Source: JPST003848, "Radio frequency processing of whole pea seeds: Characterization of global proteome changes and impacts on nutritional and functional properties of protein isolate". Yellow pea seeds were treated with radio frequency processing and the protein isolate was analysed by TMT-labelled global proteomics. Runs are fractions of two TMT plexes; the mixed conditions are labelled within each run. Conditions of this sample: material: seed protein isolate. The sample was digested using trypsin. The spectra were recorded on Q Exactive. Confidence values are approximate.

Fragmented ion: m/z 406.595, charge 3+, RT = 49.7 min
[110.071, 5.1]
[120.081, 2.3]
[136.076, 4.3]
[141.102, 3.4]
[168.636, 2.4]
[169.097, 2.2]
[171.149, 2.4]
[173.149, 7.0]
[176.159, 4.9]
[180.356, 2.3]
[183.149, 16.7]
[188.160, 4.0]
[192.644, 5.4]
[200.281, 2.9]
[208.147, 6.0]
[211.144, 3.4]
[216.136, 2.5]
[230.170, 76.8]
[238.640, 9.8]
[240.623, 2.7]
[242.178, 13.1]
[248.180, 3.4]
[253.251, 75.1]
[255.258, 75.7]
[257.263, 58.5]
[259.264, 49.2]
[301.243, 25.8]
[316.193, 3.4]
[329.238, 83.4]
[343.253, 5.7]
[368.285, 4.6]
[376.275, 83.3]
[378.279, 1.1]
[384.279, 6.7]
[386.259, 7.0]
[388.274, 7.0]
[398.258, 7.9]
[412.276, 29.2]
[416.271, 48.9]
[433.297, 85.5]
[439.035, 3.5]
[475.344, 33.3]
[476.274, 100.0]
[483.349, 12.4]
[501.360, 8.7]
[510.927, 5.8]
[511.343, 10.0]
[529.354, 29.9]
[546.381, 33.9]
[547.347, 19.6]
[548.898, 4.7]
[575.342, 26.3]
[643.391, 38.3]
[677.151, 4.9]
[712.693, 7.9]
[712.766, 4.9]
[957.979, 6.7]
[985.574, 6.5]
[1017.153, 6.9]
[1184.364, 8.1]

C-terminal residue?
The residue is lysine (K).

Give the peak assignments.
{"b2": 476.274, "y2": 433.297, "b1": 329.238, "y1": 376.275, "intact tag": 230.170, "y2-NH3": 416.271, "y3": 546.381, "y3-NH3": 529.354, "b2-CH4SO": 412.276, "b3": 575.342, "a1": 301.243, "a3": 547.347, "int. PL-CO": 183.149, "b3-CH4SO": 511.343, "int. PL": 211.144}

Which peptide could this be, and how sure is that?
[TMT6plex]-VM[Oxidation]VPLGK[TMT6plex]
Chance of being right: 99%
Could also be: none close

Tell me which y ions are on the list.
y1, y2 and y3.

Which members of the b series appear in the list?
b1, b2 and b3.